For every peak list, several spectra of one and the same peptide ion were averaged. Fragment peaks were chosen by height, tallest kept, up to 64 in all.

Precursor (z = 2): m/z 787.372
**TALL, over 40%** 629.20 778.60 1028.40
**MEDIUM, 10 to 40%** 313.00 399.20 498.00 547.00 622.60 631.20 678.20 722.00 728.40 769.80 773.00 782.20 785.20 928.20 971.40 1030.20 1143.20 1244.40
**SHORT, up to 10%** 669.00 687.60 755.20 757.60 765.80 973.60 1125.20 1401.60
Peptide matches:
#1 MAQTNGWGVMVSHR - confident
Modified residues: none
Order not fixed by the main ion series: A2-Q3, T4-N5, S12-R14
Explained peaks: y3 (399.20), y4 (498.00), y5 (629.20), y6 (728.40), y7 (785.20), y8 (971.40), y9 (1028.40), y11++ (622.60), y13++ (722.00), y10-NH3 (1125.20), b3-H2O (313.00), b9-NH3 (928.20), b12-H2O (1244.40), precursor-H2O++ (778.60)

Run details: Sampled organism(s): Danio rerio. Fragmentation = CID. MS2 resolution: low (0.5 m/z tolerance).